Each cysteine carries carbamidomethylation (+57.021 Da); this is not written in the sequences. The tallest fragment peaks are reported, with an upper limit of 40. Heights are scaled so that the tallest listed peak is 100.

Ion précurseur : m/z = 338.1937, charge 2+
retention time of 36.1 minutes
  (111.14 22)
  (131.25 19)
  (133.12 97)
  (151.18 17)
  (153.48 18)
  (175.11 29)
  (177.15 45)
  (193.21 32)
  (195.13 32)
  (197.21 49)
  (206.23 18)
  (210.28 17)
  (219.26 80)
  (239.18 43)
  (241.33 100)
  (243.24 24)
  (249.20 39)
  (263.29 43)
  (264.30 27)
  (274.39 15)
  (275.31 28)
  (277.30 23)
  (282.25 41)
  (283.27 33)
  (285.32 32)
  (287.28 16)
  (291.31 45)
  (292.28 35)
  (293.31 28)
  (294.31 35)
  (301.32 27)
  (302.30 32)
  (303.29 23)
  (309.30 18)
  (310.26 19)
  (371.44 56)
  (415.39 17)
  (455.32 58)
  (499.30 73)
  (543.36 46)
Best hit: unknown
Precursor neutral mass: 674.373 Da

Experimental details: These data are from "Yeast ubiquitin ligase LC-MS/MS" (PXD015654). Sample: Saccharomyces cerevisiae. The study screens for substrates of the yeast ubiquitin ligase Hrt3 (F-box subunit of the SCF complex) by combining SILAC quantitative proteomics with Hrt3 overexpression and knockout. Light- and heavy-labelled cultures are mixed, and ubiquitin conjugates or total lysates are separated by SDS-PAGE into gel slices for LC-MS/MS. Recorded for this sample: material: cells; medium: synthetic complete medium (SILAC light/heavy); time: early logarithmic phase. Enzyme: trypsin. Acquired on LTQ Orbitrap Velos with CID. Fragments were measured at unit resolution, so match them within 0.5 m/z.